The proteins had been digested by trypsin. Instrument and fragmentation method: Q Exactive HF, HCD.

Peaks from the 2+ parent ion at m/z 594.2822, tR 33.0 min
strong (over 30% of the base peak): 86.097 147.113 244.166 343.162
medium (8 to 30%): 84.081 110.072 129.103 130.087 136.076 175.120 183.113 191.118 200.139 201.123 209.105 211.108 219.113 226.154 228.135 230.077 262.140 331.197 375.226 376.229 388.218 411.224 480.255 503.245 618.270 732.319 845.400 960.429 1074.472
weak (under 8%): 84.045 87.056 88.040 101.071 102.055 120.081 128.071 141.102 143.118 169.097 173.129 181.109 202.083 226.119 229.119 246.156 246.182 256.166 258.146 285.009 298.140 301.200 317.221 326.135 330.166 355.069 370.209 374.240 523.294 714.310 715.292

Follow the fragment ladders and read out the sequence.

The precursor sits at m/z 594.2822 with charge 2+, so the neutral mass is 1186.550 Da.

The y-ion series, read from the C-terminus, with a start of 19.018 (water plus a proton):
y1 147.113: +128.095 = K
y2 244.166: +97.053 = P
y3 331.197: +87.031 = S
y4 388.218: +57.021 = G
y5 503.245: +115.027 = D
y6 618.270: +115.025 = D
y7 732.319: +114.049 = N
y8 845.400: +113.081 = L/I
y9 960.429: +115.029 = D
y10 1074.472: +114.043 = N
Gap from the last y ion to MH+: 113.09 = L/I

b ladder, read from the N-terminal end, beginning with a proton (1.007):
b2 228.135: +227.128 = a gap that may be A + R, or L/I + N, or Q + V (this step gives no order)
b3 343.162: +115.027 = D

The peptide in the match is LNDLNDDGSPK, at 1186.547 Da by calculation. The steps do not tell L from I, so the letters chosen there are not shown by the ladders.

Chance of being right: 0.99
What each peak is:
imm. K-NH3	84.081
imm. L/I	86.097
imm. N	87.056
imm. D	88.040
y1-H2O	129.103
y1-NH3	130.087
y1	147.113
a2	200.139
DL-CO internal	201.123
ND-CO internal	202.083
b2-NH3	211.108
y2-H2O	226.154
b2	228.135
DL internal	229.119
ND internal	230.077
y2	244.166
b3-NH3	326.135
y3	331.197
b3	343.162
y4-H2O	370.209
y4	388.218
y5	503.245
y6	618.270
y7-H2O	714.310
y7-NH3	715.292
y7	732.319
y8	845.400
y9	960.429
y10	1074.472